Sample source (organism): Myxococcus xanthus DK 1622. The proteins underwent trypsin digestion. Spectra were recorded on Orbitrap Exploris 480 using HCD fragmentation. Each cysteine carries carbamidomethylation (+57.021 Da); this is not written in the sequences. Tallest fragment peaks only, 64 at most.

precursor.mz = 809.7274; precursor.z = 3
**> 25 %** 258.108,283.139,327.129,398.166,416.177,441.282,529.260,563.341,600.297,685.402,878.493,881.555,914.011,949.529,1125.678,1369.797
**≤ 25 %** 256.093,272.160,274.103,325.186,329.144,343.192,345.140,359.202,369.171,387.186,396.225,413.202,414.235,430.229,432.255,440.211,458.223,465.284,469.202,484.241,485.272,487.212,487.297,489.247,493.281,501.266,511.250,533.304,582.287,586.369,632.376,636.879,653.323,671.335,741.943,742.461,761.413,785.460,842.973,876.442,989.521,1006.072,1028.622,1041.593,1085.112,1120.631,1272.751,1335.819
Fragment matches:
| m/z | ion |
|---|---|
| 432.255 | y4 |
| 533.304 | y5 +T |
| 632.376 | y6 +V |
| 761.413 | y7 +E |
| 876.442 | y8 +D |
| 989.521 | y9 +L |
First choice: YEDIIEGVTMSEALDEVTGLSR
Chance of being right: 90%
Could also be: none
Molecular formula: C103H167N25O40S
Calculated mass: 2426.1523 Da
Error: +3.3 ppm
Cleavages seen: 6 of 21
Observed mass: 2426.160 Da
Probably co-isolated: DAASALAAADSLPFPFPVVVKPSR/3 at m/z 809.44, with b3 258.108, b4 345.140, y3 359.202, b5 416.177, y4 487.297, b6 529.260, y5 586.369, b7 600.297, b8 671.335, y8 881.555, y9 1028.622, y10 1125.678, y11 1272.751, y12 1369.797